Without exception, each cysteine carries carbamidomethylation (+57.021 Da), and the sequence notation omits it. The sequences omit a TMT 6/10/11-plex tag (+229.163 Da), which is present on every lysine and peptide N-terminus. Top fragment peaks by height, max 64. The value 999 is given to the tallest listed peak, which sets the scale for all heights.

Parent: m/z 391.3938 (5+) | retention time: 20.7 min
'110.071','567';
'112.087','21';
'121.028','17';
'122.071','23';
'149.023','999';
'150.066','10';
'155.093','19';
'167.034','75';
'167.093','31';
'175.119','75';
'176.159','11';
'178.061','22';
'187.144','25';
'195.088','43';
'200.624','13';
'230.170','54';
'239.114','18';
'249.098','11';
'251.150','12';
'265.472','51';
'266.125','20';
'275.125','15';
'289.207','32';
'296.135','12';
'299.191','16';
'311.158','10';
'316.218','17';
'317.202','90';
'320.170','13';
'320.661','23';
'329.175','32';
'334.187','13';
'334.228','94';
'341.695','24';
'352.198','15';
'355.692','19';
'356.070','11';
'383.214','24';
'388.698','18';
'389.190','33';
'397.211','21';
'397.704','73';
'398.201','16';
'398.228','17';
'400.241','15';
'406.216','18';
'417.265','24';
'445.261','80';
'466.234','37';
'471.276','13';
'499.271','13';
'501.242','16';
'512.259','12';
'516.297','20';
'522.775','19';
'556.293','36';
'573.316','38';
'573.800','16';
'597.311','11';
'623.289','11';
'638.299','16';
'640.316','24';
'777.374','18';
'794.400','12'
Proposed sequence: SQAGHTLHHQES[Phospho]RR
Chance of being right: 99%
Modifications: phosphorylation on S12
Molecular formula: C74[13C]4H127N29[15N]O27P
Calculated mass: 1951.9329 Da
Error: -0.1 ppm
Share of listed intensity explained: 43%
Bond coverage: 7 of 13
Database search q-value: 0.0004
Protein: Plakophilin-2 (PKP2, Q99959)
Position in protein: 172-185
Protein's organism: Homo sapiens
Observed mass: 1951.933 Da
Order not fixed by the main ion series: L7-R13
Peaks accounted for:
| m/z | ion |
|---|---|
| 110.071 | immonium H |
| 112.087 | immonium R-NH3 |
| 175.119 | y1 |
| 200.624 | y3-H3PO4(2+) |
| 230.170 | cleaved tag |
| 266.125 | int(AGH) |
| 289.207 | a1 |
| 296.135 | int(GHT) |
| 317.202 | b1 |
| 329.175 | y5-H3PO4(2+) |
| 334.187 | int(HTL-H2O) |
| 352.198 | int(HTL) |
| 355.692 | b5(2+) |
| 397.211 | b6-H2O(2+) |
| 397.704 | b6-NH3(2+) |
| 400.241 | y3-H3PO4 |
| 406.216 | b6(2+) |
| 417.265 | a2 |
| 445.261 | b2 |
| 466.234 | y7-H3PO4(2+) |
| 499.271 | b3-NH3 |
| 516.297 | b3 |
| 522.775 | b8-NH3(2+) |
| 556.293 | b4-NH3 |
| 573.316 | b4 |
| 794.400 | b6-NH3 |

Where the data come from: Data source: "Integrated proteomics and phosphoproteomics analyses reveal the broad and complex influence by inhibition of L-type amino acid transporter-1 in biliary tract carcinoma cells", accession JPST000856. Sample organism: Homo sapiens. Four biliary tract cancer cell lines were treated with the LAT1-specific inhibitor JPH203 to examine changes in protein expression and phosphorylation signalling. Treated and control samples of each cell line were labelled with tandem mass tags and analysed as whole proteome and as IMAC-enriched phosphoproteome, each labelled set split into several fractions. Sample details: strain: KKU-213; material: biliary tract cancer cells; extract: IMAC phosphopeptide enrichment. Digestion of the proteins employed trypsin. For these measurements the instrument was Q Exactive.